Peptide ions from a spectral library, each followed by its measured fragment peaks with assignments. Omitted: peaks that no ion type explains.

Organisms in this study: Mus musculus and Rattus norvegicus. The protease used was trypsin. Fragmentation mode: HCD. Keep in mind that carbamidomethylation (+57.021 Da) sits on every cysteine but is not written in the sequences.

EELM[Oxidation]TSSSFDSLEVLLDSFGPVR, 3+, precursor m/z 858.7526
102.056 9 a1+
120.081 26 imm. F
173.129 10 int. SL-CO
175.120 27 y1+
201.124 12 int. SL
229.120 8 int. EV
243.134 13 int. EL
259.094 12 b2+
330.167 7 int. SLE
342.205 9 int. LEV
354.167 13 b3-H2O+
354.216 8 y3-NH3+
371.242 38 y3+
411.236 12 y4-NH3+
428.263 61 y4+
501.205 18 b4-H2O+
519.213 11 b4+
575.333 24 y5+
602.248 10 b5-H2O+
620.264 8 b5+
662.365 71 y6+
689.280 11 b6-H2O+
777.392 100 y7+
890.476 84 y8+
1003.561 63 y9+
1102.630 25 y10+
1212.481 13 b11-H2O+
1230.478 10 b11+
Estimated confidence: 99%

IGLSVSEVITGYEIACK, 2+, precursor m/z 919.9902
129.103 33 y1-H2O+
136.076 47 imm. Y
147.113 21 y1+
159.114 23 int. SV-CO
171.113 54 b2+
187.108 21 int. SV
201.123 34 int. LS
240.136 40 int. GLS-H2O
258.146 48 int. GLS
284.198 25 b3+
307.144 84 y2+
316.152 36 int. VSE
353.220 62 b4-H2O+
357.215 27 int. GLSV
371.229 24 b4+
378.182 84 y3+
451.185 19 int. TGYE
491.266 57 y4+
620.308 52 y5+
783.370 25 y6+
840.391 64 y7+
941.445 100 y8+
1054.532 88 y9+
1153.595 40 y10+
1154.601 50 y10+ isotope
1282.637 26 y11+
1283.632 27 y11+ isotope
1369.684 58 y12+
1370.678 77 y12+ isotope
Estimated confidence: 99%

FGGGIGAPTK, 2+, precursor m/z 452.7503
120.082 100 imm. F
129.103 17 y1-H2O+
130.087 7 y1-NH3+
147.113 14 y1+
177.102 11 a2+
199.109 4 int. PT
205.099 10 b2+
248.161 4 y2+
319.140 4 b4+
327.204 6 y3-H2O+
345.215 36 y3+
416.252 4 y4+
473.275 16 y5+
643.378 5 y7+
700.400 14 y8+
757.423 20 y9+
Estimated confidence: 99%